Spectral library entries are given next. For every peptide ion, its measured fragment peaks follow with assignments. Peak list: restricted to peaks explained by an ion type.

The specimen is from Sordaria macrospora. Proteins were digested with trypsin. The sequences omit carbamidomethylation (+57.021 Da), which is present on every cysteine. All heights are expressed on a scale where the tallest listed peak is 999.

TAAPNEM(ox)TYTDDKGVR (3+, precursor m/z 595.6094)
136.076	108	imm. Y
141.102	62	int. AP-CO
145.097	681	a2
169.096	22	int. AP
173.092	999	b2
175.118	94	y1
184.107	37	int. PN-CO
212.103	206	int. PN
226.117	17	b3-H2O
230.155	16	y4++
244.093	39	int. NE
244.128	179	b3
274.186	18	y2
287.669	113	y5++
331.209	155	y3
341.145	141	int. PNE
391.127	18	int. NEM(ox)
395.706	15	y7++
412.184	20	int. APNE
459.303	299	y4
477.241	19	y8++
488.180	59	int. PNEM(ox)
514.569	234	y13+++
527.760	26	y9++
574.332	154	y5
601.277	51	y10++
689.356	154	y6
713.821	17	y12-H2O++
714.309	43	y12-NH3++
722.820	135	y12++
762.336	18	y13-H2O++
762.832	66	y13-NH3++
771.348	371	y13++
790.407	278	y7
935.448	20	y8-H2O
953.469	223	y8
1054.514	320	y9
1137.552	131	y10-CH4SO
1312.577	66	y11-H2O
1330.587	183	y11
1380.628	117	y12-CH4SO
1444.626	45	y12
Est. probability: 0.99

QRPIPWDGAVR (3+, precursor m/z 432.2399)
143.118	126	int. AV-CO
158.093	20	y1-NH3
171.113	52	int. AV
173.056	16	int. DG
175.119	210	y1
191.615	10	b3++
228.133	12	int. GAV
244.095	31	int. DGA
256.145	77	int. PW-CO
257.162	27	y2-NH3
268.139	98	b2-NH3
274.189	21	y2
284.139	77	int. PW
285.168	121	b2
296.683	81	b5++
345.225	62	y3
364.209	27	b3-H2O
382.221	73	b3
385.220	21	y4-NH3
399.168	97	int. PWD
400.705	21	y7++
402.246	625	y4
467.309	424	a4
477.292	30	b4-H2O
478.279	103	b4-NH3
495.304	999	b4
499.260	25	y5-H2O
500.247	21	y5-NH3
517.272	675	y5
685.339	26	y6-H2O
703.352	370	y6
800.412	99	y7
Est. probability: 0.99

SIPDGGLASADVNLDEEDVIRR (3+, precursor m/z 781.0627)
171.114	12	int. GL
173.128	557	a2
175.119	138	y1
185.092	168	int. PD-CO
201.124	82	b2
213.087	234	int. PD
228.134	27	int. NL
230.077	15	int. DGG
270.107	93	int. PDG
314.194	14	y2-NH3
327.130	149	int. PDGG
343.161	17	int. NLD
440.214	139	int. PDGGL
444.306	15	y3
511.250	75	int. PDGGLA
543.373	194	y4
629.823	12	y10++
658.396	32	y5
714.353	17	y20+++
736.865	21	y12++
772.398	90	y13++
787.434	16	y6
842.915	38	y15-NH3++
907.959	25	y16++
916.483	171	y7
936.467	19	y17++
956.459	22	y18-NH3++
964.994	186	y18++
1013.983	19	y19-NH3++
1014.495	99	y8-NH3
1062.510	22	y20-NH3++
1071.041	70	y20++
1241.608	27	y10-NH3
1357.693	331	y11
1630.799	420	y14
1701.836	734	y15
2043.989	999	y19
Est. probability: 0.99

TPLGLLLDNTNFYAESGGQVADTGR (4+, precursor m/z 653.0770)
186.087	59	int. GQ
187.070	17	int. AD
199.108	18	b2
201.087	71	int. AE
202.081	10	int. SGG
207.112	60	int. YA-CO
215.114	21	y2-NH3
216.098	22	y4-NH3++
229.117	25	int. LD
230.075	11	int. DN
232.140	20	y2
234.124	18	int. NF-CO
235.108	68	int. YA
243.108	44	int. GGQ
262.119	13	int. NF
268.163	12	int. PLG
283.143	48	int. FY-CO
284.195	18	a3
311.138	30	int. FY
312.192	22	b3
316.163	23	y3-NH3
330.139	82	int. NTN
333.187	462	y3
364.150	27	int. YAE
369.211	19	b4
381.252	28	int. PLGL
382.175	17	int. FYA
425.181	17	int. NFY
431.187	16	y4-NH3
448.214	399	y4
454.300	18	a5
464.287	14	b5-H2O
482.297	95	b5
494.336	27	int. PLGLL
519.252	999	y5
577.371	45	b6-H2O
595.381	179	b6
618.320	494	y6
690.456	21	b7-H2O
708.464	82	b7
746.368	21	y7
803.394	50	y8
823.492	135	b8
860.421	157	y9
937.526	26	b9
947.456	244	y10
1038.573	24	b10
1076.484	60	y11
1134.601	19	b11-H2O
1135.595	63	b11-NH3
1147.525	71	y12
1152.614	130	b11
1281.673	42	b12-H2O
1299.694	50	b12
Est. probability: 0.99